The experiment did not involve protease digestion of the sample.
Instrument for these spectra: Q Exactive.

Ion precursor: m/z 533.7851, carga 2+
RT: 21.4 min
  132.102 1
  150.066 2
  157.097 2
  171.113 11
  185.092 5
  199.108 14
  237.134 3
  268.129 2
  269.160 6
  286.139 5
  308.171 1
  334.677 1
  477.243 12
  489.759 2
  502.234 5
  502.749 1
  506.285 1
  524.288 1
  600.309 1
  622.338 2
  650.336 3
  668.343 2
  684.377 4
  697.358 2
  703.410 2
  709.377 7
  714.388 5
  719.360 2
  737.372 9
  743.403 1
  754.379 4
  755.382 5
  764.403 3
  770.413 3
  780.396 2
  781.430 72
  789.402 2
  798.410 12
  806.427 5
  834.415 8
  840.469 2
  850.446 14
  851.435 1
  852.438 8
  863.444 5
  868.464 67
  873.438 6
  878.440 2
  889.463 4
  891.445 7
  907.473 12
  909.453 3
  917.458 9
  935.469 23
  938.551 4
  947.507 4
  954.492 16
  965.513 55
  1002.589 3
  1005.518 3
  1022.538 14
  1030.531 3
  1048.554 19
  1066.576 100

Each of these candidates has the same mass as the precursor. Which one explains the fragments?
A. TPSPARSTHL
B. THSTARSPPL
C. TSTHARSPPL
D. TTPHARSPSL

Best fit: A
Ion matches (b and y): 11 for A, 3 for B, 3 for C and 3 for D.

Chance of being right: 99%
Identified fragments: 132.10 y1 | 157.10 internal-PS-CO | 171.11 a2 | 185.09 internal-PS | 199.11 b2 | 268.13 b3-H2O | 269.16 y2 | 286.14 b3 | 650.34 internal-PARSTH | 684.38 y6 | 697.36 b7 | 764.40 y7-NH3 | 770.41 a8 | 780.40 b8-H2O | 781.43 y7 | 798.41 b8 | 850.45 y8-H2O | 851.44 y8-NH3 | 868.46 y8 | 907.47 a9 | 917.46 b9-H2O | 935.47 b9 | 947.51 y9-H2O | 965.51 y9